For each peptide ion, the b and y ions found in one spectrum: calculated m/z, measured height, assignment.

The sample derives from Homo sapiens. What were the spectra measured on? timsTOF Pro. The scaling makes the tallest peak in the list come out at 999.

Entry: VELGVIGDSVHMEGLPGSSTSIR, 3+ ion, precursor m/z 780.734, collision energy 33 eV
229.118:525 (b_2)
342.202:386 (b_3)
375.235:458 (y_3)
399.224:335 (b_4)
402.714:695 (y_8^2)
459.256:510 (y_9^2)
498.292:443 (b_5)
563.315:376 (y_5)
611.376:438 (b_6)
686.338:438 (y_13^2)
707.368:360 (y_7)
712.348:644 (b_14^2)
779.388:520 (y_15^2)
804.421:453 (y_8)
836.902:540 (y_16^2)
865.412:190 (y_17^2)
917.505:520 (y_9)
921.954:947 (y_18^2)
971.489:540 (y_19^2)
974.527:623 (y_10)
999.999:659 (y_20^2)
1056.541:999 (y_21^2)
1083.541:391 (b_22^2)
1103.569:479 (y_11)
1121.063:572 (y_22^2)
1234.610:227 (y_12)

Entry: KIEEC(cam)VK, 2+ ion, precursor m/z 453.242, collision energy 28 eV
242.186:338 (b_2)
406.212:542 (y_3)
500.271:343 (b_4)
535.254:999 (y_4)
660.302:353 (b_5)
664.297:939 (y_5)
759.371:378 (b_6)
777.381:944 (y_6)

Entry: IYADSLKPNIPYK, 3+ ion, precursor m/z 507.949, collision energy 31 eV
277.155:536 (b_2)
310.176:377 (y_2)
407.229:979 (y_3)
520.313:437 (y_4)
550.251:715 (b_5)
558.308:450 (b_10^2)
587.827:999 (y_10^2)
623.346:642 (y_11^2)
634.356:576 (y_5)
704.877:635 (y_12^2)
731.409:681 (y_6)
859.504:873 (y_7)
972.588:562 (y_8)
1002.525:609 (b_9)
1059.620:152 (y_9)

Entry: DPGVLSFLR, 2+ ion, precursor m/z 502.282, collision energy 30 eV
270.108:914 (b_3)
288.203:640 (y_2)
369.177:496 (b_4)
435.271:503 (y_3)
522.303:483 (y_4)
635.388:999 (y_5)
734.456:620 (y_6)
791.477:751 (y_7)
888.530:176 (y_8)

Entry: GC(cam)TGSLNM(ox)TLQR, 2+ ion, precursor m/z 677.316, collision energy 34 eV
416.262:508 (y_3)
664.345:999 (y_5)
778.388:350 (y_6)
891.472:403 (y_7)
978.504:415 (y_8)
1035.525:538 (y_9)
1136.573:567 (y_10)

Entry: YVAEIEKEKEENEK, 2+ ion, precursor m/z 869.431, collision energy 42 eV
263.139:558 (b_2)
334.176:339 (b_3)
463.219:999 (b_4)
519.241:739 (y_4)
576.303:701 (b_5)
648.284:316 (y_5)
776.378:283 (y_6)
905.421:428 (y_7)
962.483:335 (b_8)
1033.516:418 (y_8)
1090.578:232 (b_9)
1162.559:335 (y_9)
1219.620:232 (b_10)
1275.643:720 (y_10)
1404.685:576 (y_11)
1475.722:274 (y_12)

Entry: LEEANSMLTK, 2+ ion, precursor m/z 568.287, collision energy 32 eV
243.134:725 (b_2)
248.160:566 (y_2)
361.245:700 (y_3)
492.285:384 (y_4)
579.317:402 (y_5)
693.360:536 (y_6)
764.397:493 (y_7)
893.440:999 (y_8)
1022.482:749 (y_9)

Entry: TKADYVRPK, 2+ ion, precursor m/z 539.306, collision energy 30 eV
301.187:881 (b_3)
416.214:394 (b_4)
499.335:719 (y_4)
579.277:472 (b_5)
662.398:453 (y_5)
777.425:955 (y_6)
848.462:999 (y_7)
976.557:482 (y_8)

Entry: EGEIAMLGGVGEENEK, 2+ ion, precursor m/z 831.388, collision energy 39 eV
316.114:514 (b_3)
390.198:497 (y_3)
429.198:791 (b_4)
500.235:237 (b_5)
519.241:473 (y_4)
631.276:329 (b_6)
648.284:283 (y_5)
705.305:999 (y_6)
744.360:485 (b_7)
801.381:421 (b_8)
861.395:300 (y_8)
918.416:473 (y_9)
957.471:612 (b_10)
1031.500:739 (y_10)
1162.541:393 (y_11)
1233.578:208 (y_12)
1272.578:144 (b_13)

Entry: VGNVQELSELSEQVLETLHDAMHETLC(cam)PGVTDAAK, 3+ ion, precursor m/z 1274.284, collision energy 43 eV
498.267:774 (b_5)
758.404:676 (y_8)
918.435:549 (y_9)
1280.621:999 (b_23^2)
1376.649:408 (y_25^2)